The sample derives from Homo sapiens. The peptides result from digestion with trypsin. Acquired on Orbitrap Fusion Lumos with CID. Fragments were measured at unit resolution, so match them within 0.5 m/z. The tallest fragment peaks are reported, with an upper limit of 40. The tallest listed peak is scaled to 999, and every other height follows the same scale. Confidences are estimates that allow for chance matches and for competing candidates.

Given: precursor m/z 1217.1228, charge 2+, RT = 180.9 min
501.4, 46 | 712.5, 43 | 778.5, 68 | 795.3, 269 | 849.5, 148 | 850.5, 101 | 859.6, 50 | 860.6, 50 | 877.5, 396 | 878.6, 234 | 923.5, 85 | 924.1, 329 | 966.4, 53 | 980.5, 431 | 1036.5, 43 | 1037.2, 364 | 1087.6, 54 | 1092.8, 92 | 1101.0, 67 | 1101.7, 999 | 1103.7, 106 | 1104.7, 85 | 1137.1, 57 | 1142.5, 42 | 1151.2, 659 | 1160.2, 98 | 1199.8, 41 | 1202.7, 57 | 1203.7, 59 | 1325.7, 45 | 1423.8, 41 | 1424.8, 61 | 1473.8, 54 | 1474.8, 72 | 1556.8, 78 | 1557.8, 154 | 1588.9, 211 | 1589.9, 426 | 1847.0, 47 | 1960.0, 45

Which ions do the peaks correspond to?
y14 at 1556.8, b2 at 501.4, b4 at 778.5, b5 at 877.5, b7 at 1103.7, b8 at 1202.7, b11 at 1473.8, b12 at 1588.9, b12^2+ at 795.3, b14^2+ at 923.5, b16^2+ at 1036.5, b17^2+ at 1101.0, b5-H2O at 859.6, a5 at 849.5, b5 iso1 at 878.6, b7 iso1 at 1104.7

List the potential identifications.
(tmt)-RDNYVPEVSALDQEIIEVD [high, 99%]

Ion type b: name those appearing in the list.
b2, b4, b5, b7, b8, b11, b12, b14, b16 and b17.

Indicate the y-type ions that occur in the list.
y14.

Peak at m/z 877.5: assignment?
Peak m/z 877.5 -> b5: the first 5 residues (RDNYV), charge 1+.